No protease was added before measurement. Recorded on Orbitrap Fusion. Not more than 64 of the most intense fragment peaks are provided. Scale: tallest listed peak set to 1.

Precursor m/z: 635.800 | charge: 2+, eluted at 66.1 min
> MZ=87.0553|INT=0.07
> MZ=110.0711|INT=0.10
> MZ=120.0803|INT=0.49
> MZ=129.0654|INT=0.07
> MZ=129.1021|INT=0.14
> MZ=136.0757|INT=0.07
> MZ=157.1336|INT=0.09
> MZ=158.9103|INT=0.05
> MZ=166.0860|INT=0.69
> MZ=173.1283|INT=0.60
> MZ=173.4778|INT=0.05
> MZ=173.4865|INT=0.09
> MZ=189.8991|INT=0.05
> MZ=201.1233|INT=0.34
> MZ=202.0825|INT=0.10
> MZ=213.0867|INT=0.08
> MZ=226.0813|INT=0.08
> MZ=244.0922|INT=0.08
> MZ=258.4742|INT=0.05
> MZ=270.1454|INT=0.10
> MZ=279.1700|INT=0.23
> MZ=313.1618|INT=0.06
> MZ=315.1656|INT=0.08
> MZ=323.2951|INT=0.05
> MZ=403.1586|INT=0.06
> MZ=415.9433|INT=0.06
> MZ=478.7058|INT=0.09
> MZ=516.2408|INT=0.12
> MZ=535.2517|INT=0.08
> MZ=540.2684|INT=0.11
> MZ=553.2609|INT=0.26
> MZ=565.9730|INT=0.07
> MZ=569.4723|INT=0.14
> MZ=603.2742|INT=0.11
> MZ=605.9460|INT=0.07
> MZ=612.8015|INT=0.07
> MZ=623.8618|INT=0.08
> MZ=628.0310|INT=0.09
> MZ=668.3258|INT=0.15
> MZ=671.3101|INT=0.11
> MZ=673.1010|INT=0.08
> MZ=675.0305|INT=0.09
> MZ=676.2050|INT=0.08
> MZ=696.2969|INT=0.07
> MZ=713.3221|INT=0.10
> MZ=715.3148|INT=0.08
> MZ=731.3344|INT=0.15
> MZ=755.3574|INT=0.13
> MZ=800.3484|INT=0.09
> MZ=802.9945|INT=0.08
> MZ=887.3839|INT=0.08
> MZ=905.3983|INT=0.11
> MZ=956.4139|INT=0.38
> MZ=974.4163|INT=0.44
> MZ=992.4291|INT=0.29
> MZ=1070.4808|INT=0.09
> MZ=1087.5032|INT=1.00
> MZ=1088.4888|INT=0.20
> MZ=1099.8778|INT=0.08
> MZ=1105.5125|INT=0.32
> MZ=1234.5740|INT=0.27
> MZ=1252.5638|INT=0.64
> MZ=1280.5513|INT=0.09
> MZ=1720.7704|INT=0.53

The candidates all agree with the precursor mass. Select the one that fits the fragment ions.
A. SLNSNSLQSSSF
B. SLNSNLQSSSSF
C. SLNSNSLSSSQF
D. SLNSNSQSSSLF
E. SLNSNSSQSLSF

Answer D: SLNSNSQSSSLF. Counting the matched b and y ions gives 10 for A, 8 for B, 10 for C, 14 for D and 11 for E.

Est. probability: 0.99
Ion assignments:
Imm-N: 87.0553
Imm-F: 120.0803
y1: 166.0860
a2: 173.1283
b2: 201.1233
int. NS: 202.0825
y2: 279.1700
b3: 315.1656
int. NSNS: 403.1586
b5: 516.2408
y5: 540.2684
b6: 603.2742
y6: 668.3258
b7-H2O: 713.3221
b7: 731.3344
y7: 755.3574
b8-H2O: 800.3484
b9-H2O: 887.3839
b9: 905.3983
b10-H2O: 974.4163
b10: 992.4291
y10: 1070.4808
b11-H2O: 1087.5032
b11-NH3: 1088.4888
b11: 1105.5125